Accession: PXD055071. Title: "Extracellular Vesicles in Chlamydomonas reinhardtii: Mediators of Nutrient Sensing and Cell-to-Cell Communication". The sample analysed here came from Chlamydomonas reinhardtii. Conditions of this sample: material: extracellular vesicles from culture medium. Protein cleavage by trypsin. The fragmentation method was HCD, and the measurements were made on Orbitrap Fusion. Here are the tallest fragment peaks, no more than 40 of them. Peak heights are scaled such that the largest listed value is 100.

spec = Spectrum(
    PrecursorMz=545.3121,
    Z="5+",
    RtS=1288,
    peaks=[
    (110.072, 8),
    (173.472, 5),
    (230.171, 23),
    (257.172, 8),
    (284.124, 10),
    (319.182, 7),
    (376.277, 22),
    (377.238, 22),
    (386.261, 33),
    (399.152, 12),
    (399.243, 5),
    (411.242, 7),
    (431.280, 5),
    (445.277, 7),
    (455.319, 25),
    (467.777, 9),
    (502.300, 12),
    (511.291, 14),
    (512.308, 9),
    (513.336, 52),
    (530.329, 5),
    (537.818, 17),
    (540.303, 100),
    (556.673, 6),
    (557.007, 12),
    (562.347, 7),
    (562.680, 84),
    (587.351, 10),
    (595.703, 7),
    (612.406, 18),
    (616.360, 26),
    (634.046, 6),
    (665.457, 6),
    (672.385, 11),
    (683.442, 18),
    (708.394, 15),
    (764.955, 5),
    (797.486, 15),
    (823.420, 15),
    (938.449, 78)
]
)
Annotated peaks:
m/z 110.072: imm. H
m/z 230.171: intact tag
m/z 257.172: y2 2+
m/z 284.124: int PAD
m/z 376.277: y1
m/z 377.238: b1
m/z 399.152: int PADD
m/z 399.243: y5 2+
m/z 411.242: y9 3+
m/z 455.319: int PK[TMT6plex]
m/z 467.777: y6 2+
m/z 511.291: y7 2+
m/z 512.308: a2
m/z 513.336: y2
m/z 530.329: y10 3+
m/z 540.303: b2
m/z 562.680: y11 3+
m/z 595.703: y12 3+
m/z 612.406: y3
m/z 616.360: y9 2+
m/z 634.046: y13 3+
m/z 665.457: int PK[TMT6plex]PL
m/z 672.385: y14 3+
m/z 683.442: y4
m/z 708.394: b4
m/z 797.486: y5
m/z 823.420: b5
m/z 938.449: b6
Match: [TMT6plex]-FYPADDVPK[TMT6plex]PLSHNAVHK[TMT6plex], probability 0.99
Elemental formula: C118[13C]12H199N28[15N]3O32
Theoretical neutral mass: 2721.5211 Da
Explained intensity: 83%
Protein: Uncharacterized protein (CHLRE_01g011000v5, A8HP90)
Observed mass: 2721.524 Da
Stretches of unproven order: P3-A4, P10-L11